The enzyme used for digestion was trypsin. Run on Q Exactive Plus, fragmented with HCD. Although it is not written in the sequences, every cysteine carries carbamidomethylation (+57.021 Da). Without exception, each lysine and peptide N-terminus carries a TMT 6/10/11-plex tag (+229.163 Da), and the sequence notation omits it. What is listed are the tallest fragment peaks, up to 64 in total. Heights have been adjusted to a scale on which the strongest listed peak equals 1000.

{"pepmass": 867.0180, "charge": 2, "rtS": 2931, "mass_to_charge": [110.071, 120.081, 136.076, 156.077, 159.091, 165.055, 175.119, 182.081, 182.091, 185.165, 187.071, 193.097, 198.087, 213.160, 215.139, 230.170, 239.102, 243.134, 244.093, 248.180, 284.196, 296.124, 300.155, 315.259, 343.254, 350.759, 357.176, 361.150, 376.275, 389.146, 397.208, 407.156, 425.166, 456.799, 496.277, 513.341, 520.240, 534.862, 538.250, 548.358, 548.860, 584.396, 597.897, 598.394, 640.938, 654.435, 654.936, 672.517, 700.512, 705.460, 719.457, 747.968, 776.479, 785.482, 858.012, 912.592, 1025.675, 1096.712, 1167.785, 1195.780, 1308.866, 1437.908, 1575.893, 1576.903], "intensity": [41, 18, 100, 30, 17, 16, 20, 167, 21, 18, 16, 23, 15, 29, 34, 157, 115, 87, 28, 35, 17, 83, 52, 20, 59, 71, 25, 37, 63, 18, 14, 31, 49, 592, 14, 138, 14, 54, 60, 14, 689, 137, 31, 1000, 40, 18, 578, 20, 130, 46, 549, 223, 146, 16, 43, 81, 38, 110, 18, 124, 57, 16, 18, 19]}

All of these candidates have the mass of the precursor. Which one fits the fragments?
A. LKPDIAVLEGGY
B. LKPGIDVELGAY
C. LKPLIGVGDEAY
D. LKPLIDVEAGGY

Best fit: A
Match counts for b and y ions: 19 for A, 4 for B, 4 for C and 9 for D.

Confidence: high, 99%
Peak annotations: 182.081 = y1, 239.102 = y2, 296.124 = y3, 425.166 = y4, 538.250 = y5, 343.254 = b1, 700.512 = b2, 912.592 = b4, 1025.675 = b5, 1096.712 = b6, 548.860 = b6++, 1195.780 = b7, 598.394 = b7++, 1308.866 = b8, 654.936 = b8++, 1437.908 = b9, 719.457 = b9++, 747.968 = b10++, 776.479 = b11++, 407.156 = y4-H2O, 520.240 = y5-H2O, 315.259 = a1, 672.517 = a2, 1167.785 = a7, 858.012 = prec-H2O++, 185.165 = VL-CO internal, 187.071 = EG internal, 213.160 = VL internal, 215.139 = LE-CO internal, 243.134 = LE internal, 244.093 = EGG internal, 284.196 = IAV internal, 300.155 = DIA internal, 357.176 = LEGG internal, 397.208 = PDIA internal, 496.277 = PDIAV internal, 136.076 = imm. Y, 230.170 = intact tag